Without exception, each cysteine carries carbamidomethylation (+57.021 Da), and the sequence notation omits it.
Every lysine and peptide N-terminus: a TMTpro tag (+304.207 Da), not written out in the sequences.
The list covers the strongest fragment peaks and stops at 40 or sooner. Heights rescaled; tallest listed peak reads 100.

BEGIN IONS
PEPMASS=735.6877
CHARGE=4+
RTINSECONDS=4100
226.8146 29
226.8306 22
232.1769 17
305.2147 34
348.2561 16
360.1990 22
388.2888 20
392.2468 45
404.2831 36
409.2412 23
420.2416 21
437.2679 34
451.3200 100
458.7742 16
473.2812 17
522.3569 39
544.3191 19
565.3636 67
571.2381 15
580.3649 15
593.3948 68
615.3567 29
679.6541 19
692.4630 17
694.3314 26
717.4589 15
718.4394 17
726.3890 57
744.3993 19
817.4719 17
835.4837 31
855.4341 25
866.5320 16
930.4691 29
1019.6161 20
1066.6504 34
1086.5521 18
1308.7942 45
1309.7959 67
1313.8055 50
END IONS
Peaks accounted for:
y1: 451.3200
y2: 522.3569
y3: 593.3948
y4: 692.4630
b5: 835.4837
b5-H2O: 817.4719
intact tag: 305.2147
ID: QTSLTVNGPSKELVGQVAAK
How sure: probable, 90%
Calculated mass: 2938.7273 Da
Matched intensity: 25%
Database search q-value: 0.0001
Protein match: Large ribosomal subunit protein uL6 (rplF, Q6MJ27)
Location: 129-148
Measured neutral mass: 2938.722 Da
Order not shown by the fragments: Q1-T5, V6-Q16

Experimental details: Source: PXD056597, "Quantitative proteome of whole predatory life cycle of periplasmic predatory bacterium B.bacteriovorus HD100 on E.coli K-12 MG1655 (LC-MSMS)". The sample under study is from Bdellovibrio bacteriovorus HD100. Conditions of this sample: strain: HD100 and K-12 MG1655; material: cell pellet; genotype: wild type; medium: Ca/HEPES buffer. The peptides come from proteins digested with trypsin. Spectra were acquired on Orbitrap Fusion Lumos.